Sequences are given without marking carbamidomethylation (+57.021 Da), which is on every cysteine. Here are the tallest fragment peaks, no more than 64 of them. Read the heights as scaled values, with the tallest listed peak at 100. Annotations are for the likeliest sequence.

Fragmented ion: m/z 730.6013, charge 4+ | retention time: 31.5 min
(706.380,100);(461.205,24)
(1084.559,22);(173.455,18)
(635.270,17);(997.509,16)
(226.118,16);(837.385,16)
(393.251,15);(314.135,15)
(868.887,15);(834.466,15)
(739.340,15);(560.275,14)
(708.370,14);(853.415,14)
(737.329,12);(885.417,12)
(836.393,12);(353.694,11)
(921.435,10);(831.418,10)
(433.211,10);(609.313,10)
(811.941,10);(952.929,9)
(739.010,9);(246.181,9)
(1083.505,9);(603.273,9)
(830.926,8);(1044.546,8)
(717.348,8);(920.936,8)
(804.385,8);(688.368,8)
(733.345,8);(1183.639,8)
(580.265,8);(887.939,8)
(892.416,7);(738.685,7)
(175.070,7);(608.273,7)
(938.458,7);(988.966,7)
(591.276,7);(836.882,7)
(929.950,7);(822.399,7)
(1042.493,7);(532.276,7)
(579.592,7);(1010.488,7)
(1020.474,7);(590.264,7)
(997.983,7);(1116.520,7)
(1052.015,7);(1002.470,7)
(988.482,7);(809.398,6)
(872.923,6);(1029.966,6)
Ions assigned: nothing assigned
Candidate sequences: no reliable match
Neutral mass: 2918.376 Da

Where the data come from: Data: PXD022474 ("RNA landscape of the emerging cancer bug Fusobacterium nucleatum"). This sample is of Fusobacterium nucleatum subsp. nucleatum ATCC 23726 origin. Sample details: strain: ATCC 23726. The protein sample was treated with trypsin for digestion. MS2 spectra: HCD, acquired on Orbitrap Fusion.